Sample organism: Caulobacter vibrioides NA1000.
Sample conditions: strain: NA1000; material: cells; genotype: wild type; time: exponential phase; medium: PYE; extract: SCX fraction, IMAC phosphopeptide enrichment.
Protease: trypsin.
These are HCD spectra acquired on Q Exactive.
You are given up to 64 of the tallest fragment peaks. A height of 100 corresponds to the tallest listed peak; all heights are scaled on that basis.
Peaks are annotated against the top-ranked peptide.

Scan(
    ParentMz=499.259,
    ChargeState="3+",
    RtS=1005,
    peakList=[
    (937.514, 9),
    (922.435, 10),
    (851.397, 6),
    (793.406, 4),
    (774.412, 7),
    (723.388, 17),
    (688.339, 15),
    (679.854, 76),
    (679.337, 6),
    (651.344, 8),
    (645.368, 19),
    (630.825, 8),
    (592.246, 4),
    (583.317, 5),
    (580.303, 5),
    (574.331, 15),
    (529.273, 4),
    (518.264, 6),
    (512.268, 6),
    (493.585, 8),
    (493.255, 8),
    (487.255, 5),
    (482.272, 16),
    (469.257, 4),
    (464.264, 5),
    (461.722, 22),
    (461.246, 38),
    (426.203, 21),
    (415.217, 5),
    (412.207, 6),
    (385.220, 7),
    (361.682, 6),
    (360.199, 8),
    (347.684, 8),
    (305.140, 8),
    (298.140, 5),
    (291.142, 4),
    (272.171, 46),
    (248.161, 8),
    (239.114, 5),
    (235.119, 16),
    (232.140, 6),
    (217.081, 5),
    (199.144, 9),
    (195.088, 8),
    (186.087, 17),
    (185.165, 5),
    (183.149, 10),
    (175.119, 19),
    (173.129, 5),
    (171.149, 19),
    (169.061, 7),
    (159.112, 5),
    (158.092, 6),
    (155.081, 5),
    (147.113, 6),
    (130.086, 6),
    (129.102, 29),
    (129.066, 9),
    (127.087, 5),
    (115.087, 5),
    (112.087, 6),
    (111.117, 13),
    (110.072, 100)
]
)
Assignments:
110.072: immonium H
112.087: immonium R-17
158.092: y1-17
175.119: y1
186.087: QG internal
195.088: b2
232.140: y2
305.140: b5^2
360.199: y3
361.682: b6^2
415.217: EAIT internal
426.203: b7^2
461.246: y4
461.722: b8^2
493.255: p-18^3
493.585: p-17^3
518.264: b9^2
574.331: y5
592.246: b5-17
645.368: y6
651.344: y11^2
679.854: y12^2
774.412: y7
851.397: b7
922.435: b8
Potential peptides:
* HGERELEAITQGR	very strong, 99%
Molecular formula: C61H102N22O22
Monoisotopic mass: 1494.7539 Da
Cleavages seen: 10 of 12
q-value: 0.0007
Source protein: 5-methylcytosine-specific restriction enzyme MRR (CCNA_00658, A0A0H3C4A5)
Taxon: Caulobacter vibrioides
Neutral mass: 1494.755 Da